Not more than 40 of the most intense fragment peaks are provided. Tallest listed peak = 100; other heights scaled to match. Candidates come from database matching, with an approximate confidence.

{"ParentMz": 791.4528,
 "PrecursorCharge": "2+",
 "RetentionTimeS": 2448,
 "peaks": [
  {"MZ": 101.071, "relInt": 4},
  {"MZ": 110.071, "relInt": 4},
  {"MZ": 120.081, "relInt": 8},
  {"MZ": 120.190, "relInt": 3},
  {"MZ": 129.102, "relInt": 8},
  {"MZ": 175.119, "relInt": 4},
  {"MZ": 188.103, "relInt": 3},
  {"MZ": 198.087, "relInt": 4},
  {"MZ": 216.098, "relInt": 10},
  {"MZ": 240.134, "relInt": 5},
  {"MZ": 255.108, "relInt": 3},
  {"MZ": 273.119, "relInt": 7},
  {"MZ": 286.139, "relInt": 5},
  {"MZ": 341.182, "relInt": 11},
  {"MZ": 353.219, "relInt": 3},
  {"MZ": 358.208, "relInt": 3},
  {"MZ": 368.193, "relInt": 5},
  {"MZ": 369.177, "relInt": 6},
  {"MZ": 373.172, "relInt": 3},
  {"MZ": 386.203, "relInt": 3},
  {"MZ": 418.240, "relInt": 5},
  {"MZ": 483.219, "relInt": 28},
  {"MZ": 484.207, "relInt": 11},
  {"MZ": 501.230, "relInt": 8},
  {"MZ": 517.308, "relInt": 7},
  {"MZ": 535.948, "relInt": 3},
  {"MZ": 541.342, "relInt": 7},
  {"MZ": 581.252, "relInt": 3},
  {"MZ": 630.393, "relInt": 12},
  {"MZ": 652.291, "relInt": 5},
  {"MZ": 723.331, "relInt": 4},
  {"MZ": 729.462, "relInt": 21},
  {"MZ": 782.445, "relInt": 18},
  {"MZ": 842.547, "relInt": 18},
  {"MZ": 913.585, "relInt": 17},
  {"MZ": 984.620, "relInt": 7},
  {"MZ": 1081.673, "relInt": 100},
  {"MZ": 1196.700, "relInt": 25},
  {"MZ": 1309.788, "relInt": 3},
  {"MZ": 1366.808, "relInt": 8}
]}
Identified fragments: 175.12 [y1 +R]; 418.24 [y4 +ATA]; 517.31 [y5 +V]; 630.39 [y6 +I]; 729.46 [y7 +V]; 842.55 [y8 +I]; 913.59 [y9 +A]; 984.62 [y10 +A]; 1081.67 [y11 +P]; 541.34 [y11++]; 1196.70 [y12 +D]; 1309.79 [y13 +L]; 1366.81 [y14 +G]; 216.10 [b2 +QS]; 273.12 [b3 +G]; 386.20 [b4 +L]; 501.23 [b5 +D]; 198.09 [b2-H2O]; 255.11 [b3-H2O]; 368.19 [b4-H2O]; 369.18 [b4-NH3]; 483.22 [b5-H2O]; 484.21 [b5-NH3]; 581.25 [b6-NH3]; 652.29 [b7-NH3]; 723.33 [b8-NH3]; 101.07 [a1]; 188.10 [a2]; 358.21 [a4]; 782.45 [precursor-H2O++]; 240.13 [internal PAA]; 286.14 [internal GLD]; 353.22 [internal PAAI]; 373.17 [internal SGLD]
Interpretation: QSGLDPAAIVIVATAR
Match confidence: 99%
Mods: none
Calculated monoisotopic mass: 1580.8886 Da
Mass error: +1.5 ppm
Intensity explained: 91%
Cleavages seen: 12 of 15
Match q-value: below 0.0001
Protein match: Formate--tetrahydrofolate ligase (fhs, B2UN63)
Position in protein: 319-334
Precursor neutral mass: 1580.891 Da
Residues whose order the peaks leave open: Q1-S2, A13-A15

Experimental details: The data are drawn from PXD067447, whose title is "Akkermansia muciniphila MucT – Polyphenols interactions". The sample was obtained from Akkermansia muciniphila ATCC BAA-835. Recorded for this sample: strain: MucT (ATCC BAA-835); material: cells; medium: basal medium; treatment: vehicle control; time: 21 h. Proteins were digested with trypsin. Instrument: Orbitrap Exploris 480 (fragmentation by HCD).